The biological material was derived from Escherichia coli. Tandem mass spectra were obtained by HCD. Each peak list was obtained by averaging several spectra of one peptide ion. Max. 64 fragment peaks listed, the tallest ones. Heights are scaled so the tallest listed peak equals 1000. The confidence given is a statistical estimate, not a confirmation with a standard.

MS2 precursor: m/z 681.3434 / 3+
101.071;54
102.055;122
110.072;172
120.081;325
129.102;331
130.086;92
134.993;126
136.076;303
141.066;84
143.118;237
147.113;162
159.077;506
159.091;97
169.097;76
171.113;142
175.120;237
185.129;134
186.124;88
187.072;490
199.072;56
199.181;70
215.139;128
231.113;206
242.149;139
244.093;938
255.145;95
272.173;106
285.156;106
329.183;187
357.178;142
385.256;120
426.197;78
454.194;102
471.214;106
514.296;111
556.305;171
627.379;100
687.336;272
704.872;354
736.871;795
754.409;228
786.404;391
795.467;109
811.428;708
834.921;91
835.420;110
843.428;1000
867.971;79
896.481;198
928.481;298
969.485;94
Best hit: DAGLNVVM(ox)DRC(cam)PAIEIPR (prob. 99%)
Modifications: oxidation on M8 and carbamidomethylation on C11
Formula: C85H144N26O28S2
Theoretical neutral mass: 2041.0085 Da
Bonds covered: 13 of 17
Source protein: Uncharacterized protein YccU (yccU, P75874)
Protein positions: 115-132
Species: Escherichia coli
Residues the ladder does not order: D1-A2, M8-D9, R10-C11, P12-A13
Ions assigned:
843.428 → y14++
244.093 → b3
736.871 → y12++
811.428 → y14-CH4SO++
159.077 → a2
187.072 → b2
786.404 → y13++
704.872 → y12-CH4SO++
928.481 → y16++
687.336 → y11++
143.118 → int. GL-CO
175.120 → y1
754.409 → y13-CH4SO++
896.481 → y16-CH4SO++
329.183 → a4
556.305 → y9++
171.113 → int. GL
357.178 → b4
242.149 → int. AGL
185.129 → int. AI
102.055 → imm. E
385.256 → y3
514.296 → y4
835.420 → y14-NH3++ isotope
795.467 → y7
272.173 → y2
471.214 → b5
285.156 → int. GLN
454.194 → b5-NH3
627.379 → y5
255.145 → y2-NH3
834.921 → y14-NH3++
169.097 → int. PA